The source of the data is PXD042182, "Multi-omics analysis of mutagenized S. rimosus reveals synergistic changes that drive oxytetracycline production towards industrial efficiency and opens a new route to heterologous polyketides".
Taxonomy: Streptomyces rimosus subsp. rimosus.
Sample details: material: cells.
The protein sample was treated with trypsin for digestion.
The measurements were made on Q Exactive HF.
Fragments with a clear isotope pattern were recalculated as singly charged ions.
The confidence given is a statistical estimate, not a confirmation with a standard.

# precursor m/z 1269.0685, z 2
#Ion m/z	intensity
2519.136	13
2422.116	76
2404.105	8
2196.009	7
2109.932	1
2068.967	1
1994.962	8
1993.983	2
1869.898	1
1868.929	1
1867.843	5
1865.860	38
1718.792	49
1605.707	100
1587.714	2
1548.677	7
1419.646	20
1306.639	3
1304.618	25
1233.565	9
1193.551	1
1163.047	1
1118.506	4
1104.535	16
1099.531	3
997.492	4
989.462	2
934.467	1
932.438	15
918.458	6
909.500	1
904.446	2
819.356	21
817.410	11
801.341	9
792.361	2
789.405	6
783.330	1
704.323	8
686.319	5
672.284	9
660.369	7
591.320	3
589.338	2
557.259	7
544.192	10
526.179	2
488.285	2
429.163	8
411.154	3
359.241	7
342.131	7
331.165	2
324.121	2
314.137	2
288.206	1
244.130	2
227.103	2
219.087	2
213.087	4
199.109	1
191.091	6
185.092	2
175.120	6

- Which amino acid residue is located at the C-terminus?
  Arginine [R].

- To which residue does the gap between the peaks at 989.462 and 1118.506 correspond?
  Observed 129.044, residue mass 129.043, matched to glutamate (E).

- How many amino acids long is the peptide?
  22 residues long.

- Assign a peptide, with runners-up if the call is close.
  DPESDKFIGEDAEWEEATEALR
Estimated confidence: high
Lower-ranked matches: none

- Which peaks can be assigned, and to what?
  175.12 → y1
185.09 → a2
199.11 → internal-PE-CO
213.09 → b2
227.10 → internal-PE
244.13 → internal-DK
288.21 → y2
314.14 → a3
324.12 → b3-H2O
331.17 → internal-SDK
342.13 → b3
359.24 → y3
411.15 → b4-H2O
429.16 → b4
488.29 → y4
526.18 → b5-H2O
544.19 → b5
557.26 → internal-PESDK
589.34 → y5
660.37 → y6
672.28 → b6
704.32 → internal-PESDKF
789.41 → y7
801.34 → b7-H2O
819.36 → b7
904.45 → a8
918.46 → y8
932.44 → b8
989.46 → b9
997.49 → y17++
1104.54 → y9
1118.51 → b10
1163.05 → y20++
1304.62 → y11
1419.65 → y12
1548.68 → y13
1587.71 → y14-H2O
1605.71 → y14
1718.79 → y15
1865.86 → y16
2196.01 → y19
2404.11 → y21-H2O
2422.12 → y21

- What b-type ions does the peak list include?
  b2, b3, b4, b5, b6, b7, b8, b9 and b10.

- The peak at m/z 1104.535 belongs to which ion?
  That peak, m/z 1104.535, is y9: the last 9 residues (WEEATEALR), charge 1+.

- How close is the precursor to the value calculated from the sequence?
  Calculated m/z: 1269.0694; error: -0.7 ppm.